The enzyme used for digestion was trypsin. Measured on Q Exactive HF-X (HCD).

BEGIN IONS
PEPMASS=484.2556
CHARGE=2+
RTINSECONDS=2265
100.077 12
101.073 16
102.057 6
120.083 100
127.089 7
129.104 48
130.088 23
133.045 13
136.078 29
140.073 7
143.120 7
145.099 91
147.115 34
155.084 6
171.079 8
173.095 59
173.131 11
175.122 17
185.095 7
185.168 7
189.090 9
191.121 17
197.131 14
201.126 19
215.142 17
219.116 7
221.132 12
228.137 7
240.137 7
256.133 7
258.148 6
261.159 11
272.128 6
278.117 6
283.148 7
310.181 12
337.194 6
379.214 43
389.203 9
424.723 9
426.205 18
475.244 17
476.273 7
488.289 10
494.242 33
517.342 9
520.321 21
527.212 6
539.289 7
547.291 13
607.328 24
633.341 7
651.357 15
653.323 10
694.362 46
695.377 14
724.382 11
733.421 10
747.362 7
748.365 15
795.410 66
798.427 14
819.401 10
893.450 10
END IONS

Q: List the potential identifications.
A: TATSIDGFR
How sure: confident

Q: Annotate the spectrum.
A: [(120.083, "imm. F"), (145.099, "a2+"), (155.084, "b2-H2O+"), (171.079, "int(TS-H2O)"), (173.095, "b2+"), (173.131, "int(SI-CO)"), (175.122, "y1+"), (189.090, "int(TS)"), (201.126, "int(SI)"), (256.133, "b3-H2O+"), (379.214, "y3+"), (389.203, "y7-H2O++"), (424.723, "y8-H2O++"), (475.244, "parent-H2O++"), (494.242, "y4+"), (607.328, "y5+"), (694.362, "y6+"), (795.410, "y7+")]

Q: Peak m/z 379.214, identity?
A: Peak m/z 379.214 -> y3+: the last 3 residues (GFR), charge 1+.

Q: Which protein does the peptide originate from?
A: Putative 2-succinyl-6-hydroxy-2,4-cyclohexadiene-1-carboxylate synthase (menH, A0A291BZY6, Brochothrix thermosphacta), residues 42 to 50.